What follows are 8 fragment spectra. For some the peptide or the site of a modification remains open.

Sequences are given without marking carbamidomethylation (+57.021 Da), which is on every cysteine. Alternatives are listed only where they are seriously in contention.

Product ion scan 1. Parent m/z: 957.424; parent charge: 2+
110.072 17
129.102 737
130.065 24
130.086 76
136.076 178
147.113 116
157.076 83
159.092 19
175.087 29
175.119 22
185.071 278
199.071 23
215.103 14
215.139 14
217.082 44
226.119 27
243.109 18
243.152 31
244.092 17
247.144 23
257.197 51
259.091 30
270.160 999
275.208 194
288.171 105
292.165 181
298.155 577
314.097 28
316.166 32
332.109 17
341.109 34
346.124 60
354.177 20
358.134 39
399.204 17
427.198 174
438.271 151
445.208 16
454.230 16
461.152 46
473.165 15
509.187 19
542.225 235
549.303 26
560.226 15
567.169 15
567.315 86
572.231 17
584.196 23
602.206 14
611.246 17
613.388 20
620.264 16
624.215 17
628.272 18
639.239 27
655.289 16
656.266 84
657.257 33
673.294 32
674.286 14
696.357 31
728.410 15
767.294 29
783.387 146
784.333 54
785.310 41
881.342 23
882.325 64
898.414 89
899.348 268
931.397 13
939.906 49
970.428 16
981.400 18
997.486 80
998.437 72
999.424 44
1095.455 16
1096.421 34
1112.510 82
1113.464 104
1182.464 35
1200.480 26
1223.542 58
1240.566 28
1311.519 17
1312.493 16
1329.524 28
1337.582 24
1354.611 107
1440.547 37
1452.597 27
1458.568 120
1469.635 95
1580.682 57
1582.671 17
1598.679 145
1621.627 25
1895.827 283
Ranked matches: {"W[Oxidation]LEDNQDVDSEEYKK": "75%", "none of these": "25%"}
Fragment assignments: y1 = 147.113, y2 = 275.208, y3 = 438.271, y4 = 567.315, y5 = 696.357, y6 = 783.387, y7 = 898.414, y8 = 997.486, y9 = 1112.510, y10 = 1240.566, y11 = 1354.611, y12 = 1469.635, y13 = 1598.679, b2 = 316.166, b3 = 445.208, y1-H2O = 129.102, y1-NH3 = 130.086, y2-H2O = 257.197, y4-H2O = 549.303, y10-NH3 = 1223.542, y11-NH3 = 1337.582, y13-H2O = 1580.682, b2-H2O = 298.155, b3-H2O = 427.198, b4-H2O = 542.225, b5-H2O = 656.266, b5-NH3 = 657.257, b6-NH3 = 785.310, b7-H2O = 899.348, b10-H2O = 1200.480, b11-H2O = 1329.524, b12-H2O = 1458.568, b13-H2O = 1621.627, a1 = 175.087, a2 = 288.171, int. SE-H2O = 199.071, int. DV = 215.103, int. SE = 217.082, int. NQ = 243.109, int. QD = 244.092, int. EE = 259.091, int. YK = 292.165, int. DSE-H2O = 314.097, int. DSE = 332.109, int. SEE = 346.124, int. DNQ = 358.134, int. DSEE = 461.152, int. DNQD = 473.165, int. SEEY = 509.187, Imm-Y = 136.076, Imm-W = 159.092

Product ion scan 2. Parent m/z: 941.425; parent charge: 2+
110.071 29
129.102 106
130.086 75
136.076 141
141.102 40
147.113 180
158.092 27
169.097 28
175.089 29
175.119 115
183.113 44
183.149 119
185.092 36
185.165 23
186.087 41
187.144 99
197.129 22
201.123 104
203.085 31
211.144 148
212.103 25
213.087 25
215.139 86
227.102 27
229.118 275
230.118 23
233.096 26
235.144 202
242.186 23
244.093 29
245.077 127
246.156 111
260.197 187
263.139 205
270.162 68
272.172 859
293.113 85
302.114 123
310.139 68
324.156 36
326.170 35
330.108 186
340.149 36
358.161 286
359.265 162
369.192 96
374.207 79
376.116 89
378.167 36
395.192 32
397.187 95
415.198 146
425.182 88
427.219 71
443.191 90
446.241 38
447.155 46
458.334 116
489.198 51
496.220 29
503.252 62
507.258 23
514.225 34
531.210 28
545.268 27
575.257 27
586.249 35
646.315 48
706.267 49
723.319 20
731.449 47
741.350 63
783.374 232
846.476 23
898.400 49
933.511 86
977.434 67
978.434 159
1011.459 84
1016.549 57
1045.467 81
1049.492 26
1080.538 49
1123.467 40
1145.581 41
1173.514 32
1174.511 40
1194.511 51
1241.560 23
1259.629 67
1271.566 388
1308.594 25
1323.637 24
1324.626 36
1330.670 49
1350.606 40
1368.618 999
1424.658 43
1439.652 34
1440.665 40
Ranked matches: {"[Formyl]-DWIAPPEFDHAEAEAR": "55%", "none of these": "45%"}
Fragment assignments: y1 = 175.119, y2 = 246.156, y6 = 646.315, y7 = 783.374, y8 = 898.400, y9 = 1045.467, y10 = 1174.511, y11 = 1271.566, y12 = 1368.618, y13 = 1439.652, b2 = 330.108, b3 = 443.191, b4 = 514.225, y1-NH3 = 158.092, y12-H2O = 1350.606, b3-H2O = 425.182, b4-H2O = 496.220, a2 = 302.114, a3 = 415.198, int. PPE = 324.156, int. APPE = 395.192, int. PEFD = 489.198, int. PPEFD = 586.249, Imm-H = 110.071, y13 isotope = 1440.665

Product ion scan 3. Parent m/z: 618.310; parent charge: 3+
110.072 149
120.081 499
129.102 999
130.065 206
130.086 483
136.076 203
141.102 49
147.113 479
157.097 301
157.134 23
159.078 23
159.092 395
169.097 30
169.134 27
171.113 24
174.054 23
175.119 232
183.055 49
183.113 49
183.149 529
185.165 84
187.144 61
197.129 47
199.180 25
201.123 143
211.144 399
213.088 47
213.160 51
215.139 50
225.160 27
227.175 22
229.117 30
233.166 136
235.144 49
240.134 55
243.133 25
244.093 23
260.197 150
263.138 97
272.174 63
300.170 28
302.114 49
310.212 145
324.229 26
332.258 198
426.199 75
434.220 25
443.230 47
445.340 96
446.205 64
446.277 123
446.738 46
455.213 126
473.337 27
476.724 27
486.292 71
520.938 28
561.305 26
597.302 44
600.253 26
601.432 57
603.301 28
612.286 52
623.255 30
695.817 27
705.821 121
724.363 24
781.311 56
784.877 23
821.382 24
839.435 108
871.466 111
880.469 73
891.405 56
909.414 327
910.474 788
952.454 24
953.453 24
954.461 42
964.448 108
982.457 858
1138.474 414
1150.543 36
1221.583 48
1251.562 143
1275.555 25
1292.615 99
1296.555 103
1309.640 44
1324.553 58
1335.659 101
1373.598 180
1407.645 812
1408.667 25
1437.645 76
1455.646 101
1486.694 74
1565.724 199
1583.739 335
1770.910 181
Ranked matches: {"GVLPIVYSDPAAADWLK, carrying a calcium ion in place of two protons (+37.947 Da) at an undetermined site": "90%"}
Fragment assignments: y1 = 147.113, y2 = 260.197, y3 = 446.277, y4 = 561.305, y8 = 871.466, y12 = 1373.598, y13 = 1486.694, y14 = 1583.739, b2 = 157.097, b9 = 982.457, b11 = 1150.543, b12 = 1221.583, b13 = 1292.615, b14 = 1407.645, y1-NH3 = 130.086, y14-H2O = 1565.724, b9-H2O = 964.448, a2 = 129.102, a9 = 954.461, int. PA-CO = 141.102, int. PA = 169.097, int. LP-CO = 183.149, int. VL-CO = 185.165, int. LP = 211.144, int. VL = 213.160, int. VY-CO = 235.144, int. PAA = 240.134, int. VY = 263.138, int. WL-CO = 272.174, int. WL = 300.170, int. DW = 302.114, int. VLP = 310.212, int. LPI = 324.229, int. PAAAD = 426.199, Imm-Y = 136.076, Imm-W = 159.092

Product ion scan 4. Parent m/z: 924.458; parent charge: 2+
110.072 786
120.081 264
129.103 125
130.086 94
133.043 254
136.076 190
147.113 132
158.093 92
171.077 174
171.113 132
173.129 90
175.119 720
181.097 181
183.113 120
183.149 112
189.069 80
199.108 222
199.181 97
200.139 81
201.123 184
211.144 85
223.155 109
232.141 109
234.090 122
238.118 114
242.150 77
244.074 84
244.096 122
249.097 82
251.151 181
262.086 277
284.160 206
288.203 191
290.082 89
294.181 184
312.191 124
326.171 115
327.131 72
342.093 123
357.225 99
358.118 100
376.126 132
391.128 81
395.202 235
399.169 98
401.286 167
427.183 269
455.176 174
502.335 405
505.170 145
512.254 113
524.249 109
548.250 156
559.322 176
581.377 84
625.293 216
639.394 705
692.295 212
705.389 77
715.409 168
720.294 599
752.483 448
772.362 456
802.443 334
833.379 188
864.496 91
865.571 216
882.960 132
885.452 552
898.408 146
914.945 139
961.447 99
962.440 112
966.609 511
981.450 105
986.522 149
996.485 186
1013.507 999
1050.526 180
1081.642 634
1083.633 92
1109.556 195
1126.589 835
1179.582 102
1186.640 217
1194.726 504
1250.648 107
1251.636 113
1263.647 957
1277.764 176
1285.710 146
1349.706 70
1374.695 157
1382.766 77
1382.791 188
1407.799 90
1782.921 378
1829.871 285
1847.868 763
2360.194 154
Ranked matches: {"CTNEM[Oxidation]LDTLLHTLIR as its M+2 isotope": "90%"}
Explained intensity: 31%
Cleavages seen: 13 of 14
Order taken from the database: C1-T2
Fragment assignments: y1 = 175.119, y2 = 288.203, y3 = 401.286, y4 = 502.335, y5 = 639.394, y6 = 752.483, y7 = 865.571, y8 = 966.609, y9 = 1081.642, y10 = 1194.726, b2 = 262.086, b3 = 376.126, b4 = 505.170, y1-NH3 = 158.093, y11-CH4SO = 1277.764, b2-H2O = 244.074, b3-H2O = 358.118, a1 = 133.043, a2 = 234.090, precursor-NH3++ = 914.945, int. NEM[Oxidation] = 391.128, Imm-H = 110.072

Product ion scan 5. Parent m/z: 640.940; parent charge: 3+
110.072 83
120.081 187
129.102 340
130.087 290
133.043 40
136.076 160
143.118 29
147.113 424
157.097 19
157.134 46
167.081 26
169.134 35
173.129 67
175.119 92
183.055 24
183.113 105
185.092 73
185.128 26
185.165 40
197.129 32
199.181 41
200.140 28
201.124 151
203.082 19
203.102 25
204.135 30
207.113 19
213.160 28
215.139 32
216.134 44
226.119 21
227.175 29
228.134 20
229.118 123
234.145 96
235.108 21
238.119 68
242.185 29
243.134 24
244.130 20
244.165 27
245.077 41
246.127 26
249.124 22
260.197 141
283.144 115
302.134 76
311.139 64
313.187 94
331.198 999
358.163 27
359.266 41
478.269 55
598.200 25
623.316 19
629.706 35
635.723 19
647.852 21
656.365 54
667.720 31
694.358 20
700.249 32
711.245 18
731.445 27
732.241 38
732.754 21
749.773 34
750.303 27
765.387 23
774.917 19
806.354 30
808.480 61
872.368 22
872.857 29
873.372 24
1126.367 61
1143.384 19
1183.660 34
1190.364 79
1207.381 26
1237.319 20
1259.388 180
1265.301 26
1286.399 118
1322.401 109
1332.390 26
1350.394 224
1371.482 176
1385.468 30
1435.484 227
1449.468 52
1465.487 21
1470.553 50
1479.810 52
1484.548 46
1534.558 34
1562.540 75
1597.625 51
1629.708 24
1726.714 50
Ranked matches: {"LDEMANEM[Oxidation]SDCIVVLK + a calcium ion in place of two protons (+37.947 Da) (site open)": "30%", "LDEM[Oxidation]ANEMSDCIVVLK and a calcium ion in place of two protons (+37.947 Da), position not fixed by the fragments": "10%", "none of these": "60%"}
Fragment assignments, assuming the first: y1 = 147.113, y2 = 260.197, y3 = 359.266, y6 = 731.445, b2 = 229.118, b3 = 358.163, b10 = 1190.364, b11 = 1350.394, b13 = 1562.540, y1-H2O = 129.102, y1-NH3 = 130.087, y2-H2O = 242.185, b10-CH4SO = 1126.367, b11-CH4SO = 1286.399, b11-H2O = 1332.390, b14-CH4SO = 1597.625, a2 = 201.124, a11 = 1322.401, a13 = 1534.558, Imm-C(cam) = 133.043

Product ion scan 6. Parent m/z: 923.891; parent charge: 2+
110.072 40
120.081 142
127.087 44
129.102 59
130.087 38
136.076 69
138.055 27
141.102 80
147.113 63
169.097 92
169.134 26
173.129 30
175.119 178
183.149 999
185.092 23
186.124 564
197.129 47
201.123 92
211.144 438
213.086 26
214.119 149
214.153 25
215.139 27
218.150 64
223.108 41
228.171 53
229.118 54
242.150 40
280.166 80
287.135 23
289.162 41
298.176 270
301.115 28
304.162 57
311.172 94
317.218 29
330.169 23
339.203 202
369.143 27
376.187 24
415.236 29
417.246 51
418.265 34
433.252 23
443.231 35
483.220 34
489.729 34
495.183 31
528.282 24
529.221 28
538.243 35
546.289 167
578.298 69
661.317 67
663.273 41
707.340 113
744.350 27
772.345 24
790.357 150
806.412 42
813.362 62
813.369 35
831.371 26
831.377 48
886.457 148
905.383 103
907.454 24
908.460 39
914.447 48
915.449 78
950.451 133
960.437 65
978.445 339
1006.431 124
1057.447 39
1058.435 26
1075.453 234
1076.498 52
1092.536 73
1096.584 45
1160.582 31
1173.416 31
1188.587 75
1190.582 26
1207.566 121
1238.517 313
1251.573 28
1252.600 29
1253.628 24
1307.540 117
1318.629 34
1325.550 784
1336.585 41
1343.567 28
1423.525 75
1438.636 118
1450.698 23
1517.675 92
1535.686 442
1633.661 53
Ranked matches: {"NVPISYS[Phospho]TDEDEIER": "98%"}
Explained intensity: 61%
Cleavages seen: 11 of 14
Order taken from the database: N1-V2, S5-S7
Fragment assignments: y1 = 175.119, y2 = 304.162, y3 = 417.246, y4 = 546.289, y5 = 661.317, y6 = 790.357, y7 = 905.383, y8 = 1006.431, y11 = 1423.525, y13 = 1633.661, b2 = 214.119, b3 = 311.172, y2-NH3 = 287.135, y4-H2O = 528.282, y6-H2O = 772.345, y9-H3PO4 = 1075.453, y10-H3PO4 = 1238.517, y11-H3PO4 = 1325.550, y11-H3PO4++ = 663.273, y12-H3PO4 = 1438.636, y13-H3PO4 = 1535.686, a2 = 186.124, int. VP-CO = 169.134, int. IS-CO = 173.129, int. PI-CO = 183.149, int. VP = 197.129, int. IS = 201.123, int. PI = 211.144, int. PIS-H2O = 280.166, int. PIS = 298.176, Imm-Y = 136.076

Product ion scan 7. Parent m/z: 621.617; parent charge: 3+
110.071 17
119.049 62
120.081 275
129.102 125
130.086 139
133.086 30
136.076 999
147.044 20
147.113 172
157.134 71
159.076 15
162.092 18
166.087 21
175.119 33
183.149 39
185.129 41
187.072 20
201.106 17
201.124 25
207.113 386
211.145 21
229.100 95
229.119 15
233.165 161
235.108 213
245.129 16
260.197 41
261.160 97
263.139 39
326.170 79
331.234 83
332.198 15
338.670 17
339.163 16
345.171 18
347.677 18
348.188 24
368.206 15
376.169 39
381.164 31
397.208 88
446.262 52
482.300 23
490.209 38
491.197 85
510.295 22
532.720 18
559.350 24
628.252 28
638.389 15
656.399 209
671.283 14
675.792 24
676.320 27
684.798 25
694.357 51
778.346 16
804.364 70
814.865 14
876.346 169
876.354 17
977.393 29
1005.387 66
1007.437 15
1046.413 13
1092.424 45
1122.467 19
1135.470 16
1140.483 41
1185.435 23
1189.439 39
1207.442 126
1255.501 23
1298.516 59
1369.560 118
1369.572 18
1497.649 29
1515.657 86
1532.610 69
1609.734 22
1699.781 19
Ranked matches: {"YALFLDDESDPLDALK plus a calcium ion in place of two protons (+37.947 Da), site not determined": "90%"}
Fragment assignments: y1 = 147.113, y2 = 260.197, y3 = 331.234, y4 = 446.262, y5 = 559.350, y6 = 656.399, y10 = 1140.483, y11 = 1255.501, y11++ = 628.252, y12++ = 684.798, y13 = 1515.657, y14++ = 814.865, y15 = 1699.781, b2 = 235.108, b3 = 348.188, b8 = 1005.387, b9 = 1092.424, b10 = 1207.442, b13 = 1532.610, y1-H2O = 129.102, y1-NH3 = 130.086, y6-H2O = 638.389, y9-H2O = 1007.437, y10-H2O = 1122.467, y12-H2O++ = 675.792, y13-H2O = 1497.649, b10-H2O = 1189.439, a2 = 207.113, a8 = 977.393, int. AL-CO = 157.134, int. DA-CO = 159.076, int. PL-CO = 183.149, int. AL = 185.129, int. DA = 187.072, int. LD-CO = 201.124, int. PL = 211.145, int. LD = 229.119, int. LF-CO = 233.165, int. LF = 261.160, int. DPL = 326.170, int. ALF = 332.198, int. PLDA = 397.208, int. PLDAL = 510.295, Imm-F = 120.081, Imm-Y = 136.076

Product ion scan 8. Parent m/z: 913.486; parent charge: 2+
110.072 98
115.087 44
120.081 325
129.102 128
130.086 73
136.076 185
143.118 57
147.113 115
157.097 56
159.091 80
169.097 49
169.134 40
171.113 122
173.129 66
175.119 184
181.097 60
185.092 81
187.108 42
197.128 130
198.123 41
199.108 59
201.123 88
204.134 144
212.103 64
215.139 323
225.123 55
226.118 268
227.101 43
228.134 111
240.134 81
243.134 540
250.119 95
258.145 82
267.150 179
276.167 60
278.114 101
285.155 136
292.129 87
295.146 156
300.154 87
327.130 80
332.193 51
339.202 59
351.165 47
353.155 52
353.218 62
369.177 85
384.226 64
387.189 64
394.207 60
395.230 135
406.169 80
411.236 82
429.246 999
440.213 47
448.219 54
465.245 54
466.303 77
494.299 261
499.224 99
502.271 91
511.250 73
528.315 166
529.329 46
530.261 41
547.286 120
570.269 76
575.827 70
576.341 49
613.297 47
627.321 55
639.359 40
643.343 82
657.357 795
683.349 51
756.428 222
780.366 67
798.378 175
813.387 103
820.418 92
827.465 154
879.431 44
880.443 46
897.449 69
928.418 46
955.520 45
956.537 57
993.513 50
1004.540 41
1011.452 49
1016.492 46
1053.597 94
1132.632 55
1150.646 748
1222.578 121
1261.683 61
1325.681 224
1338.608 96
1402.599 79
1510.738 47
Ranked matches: {"IELGSPSWQALDVPQGK as its M+1 isotope": "90%"}
Explained intensity: 35%
Cleavages seen: 11 of 16
Order taken from the database: I1-E2, L3-S5, P6-W8
Fragment assignments: y1 = 147.113, y2 = 204.134, y3 = 332.193, y4 = 429.246, y5 = 528.315, y6 = 643.343, y7 = 756.428, y8 = 827.465, y9 = 955.520, y12 = 1325.681, b2 = 243.134, y1-H2O = 129.102, y1-NH3 = 130.086, y2-NH3 = 187.108, y4-H2O = 411.236, b2-H2O = 225.123, b4-H2O = 395.230, a2 = 215.139, int. LGS-H2O = 240.134, int. LGS = 258.145, int. ELG = 300.154, int. ELGS = 387.189, int. DVPQ = 440.213, int. PSWQA = 570.269, int. PSWQAL = 683.349, Imm-W = 159.091

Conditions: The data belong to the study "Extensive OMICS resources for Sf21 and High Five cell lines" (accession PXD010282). The study covers Spodoptera frugiperda and Trichoplusia ni. Enzyme: trypsin. Fragment m/z values are singly charged equivalents where a charge could be assigned, and as recorded otherwise.